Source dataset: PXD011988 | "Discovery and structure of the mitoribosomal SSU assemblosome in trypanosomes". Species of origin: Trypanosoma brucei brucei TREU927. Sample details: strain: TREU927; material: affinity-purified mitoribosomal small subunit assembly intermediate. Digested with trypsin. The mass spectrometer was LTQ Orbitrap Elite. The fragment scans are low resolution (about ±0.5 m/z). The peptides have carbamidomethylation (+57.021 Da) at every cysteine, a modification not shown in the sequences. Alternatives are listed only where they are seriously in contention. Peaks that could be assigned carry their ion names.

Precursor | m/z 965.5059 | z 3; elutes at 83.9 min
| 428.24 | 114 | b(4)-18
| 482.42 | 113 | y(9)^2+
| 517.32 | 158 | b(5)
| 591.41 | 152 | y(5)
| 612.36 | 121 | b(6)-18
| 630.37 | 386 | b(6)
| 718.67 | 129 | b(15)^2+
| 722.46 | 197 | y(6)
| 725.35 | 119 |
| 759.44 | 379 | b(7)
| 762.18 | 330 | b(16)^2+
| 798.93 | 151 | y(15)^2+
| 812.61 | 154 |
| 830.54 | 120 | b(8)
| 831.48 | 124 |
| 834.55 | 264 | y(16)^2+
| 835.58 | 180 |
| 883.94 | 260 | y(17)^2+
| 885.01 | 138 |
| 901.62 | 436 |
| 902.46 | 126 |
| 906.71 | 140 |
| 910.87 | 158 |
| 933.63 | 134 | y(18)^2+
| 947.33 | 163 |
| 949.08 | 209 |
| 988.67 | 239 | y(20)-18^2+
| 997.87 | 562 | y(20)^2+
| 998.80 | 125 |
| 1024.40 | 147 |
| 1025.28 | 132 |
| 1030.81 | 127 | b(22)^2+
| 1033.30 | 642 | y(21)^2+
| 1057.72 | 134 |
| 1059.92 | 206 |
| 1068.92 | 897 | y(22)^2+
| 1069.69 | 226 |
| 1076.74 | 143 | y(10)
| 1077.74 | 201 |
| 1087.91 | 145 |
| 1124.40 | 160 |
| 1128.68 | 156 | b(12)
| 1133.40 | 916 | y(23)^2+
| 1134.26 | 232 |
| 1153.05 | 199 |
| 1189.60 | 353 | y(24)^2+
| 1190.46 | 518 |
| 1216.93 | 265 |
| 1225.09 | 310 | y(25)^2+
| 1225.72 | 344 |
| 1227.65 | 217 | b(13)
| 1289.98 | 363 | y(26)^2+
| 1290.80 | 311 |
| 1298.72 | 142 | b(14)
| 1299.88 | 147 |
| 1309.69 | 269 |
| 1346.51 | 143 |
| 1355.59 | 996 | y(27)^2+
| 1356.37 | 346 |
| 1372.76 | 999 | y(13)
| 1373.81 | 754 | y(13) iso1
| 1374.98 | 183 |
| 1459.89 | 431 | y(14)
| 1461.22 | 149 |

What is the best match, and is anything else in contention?
GKMEALEAAGAVVAHSPAQLGALMAELMK
Posterior probability: 99%

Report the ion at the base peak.
At m/z 1372.76: y(13), corresponding to the last 13 residues (PAQLGALMAELMK), charge 1+.

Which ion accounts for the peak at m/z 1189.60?
m/z 1189.60 is identified as y(24)^2+, representing the last 24 residues (LEAAGAVVAHSPAQLGALMAELMK), charge 2+.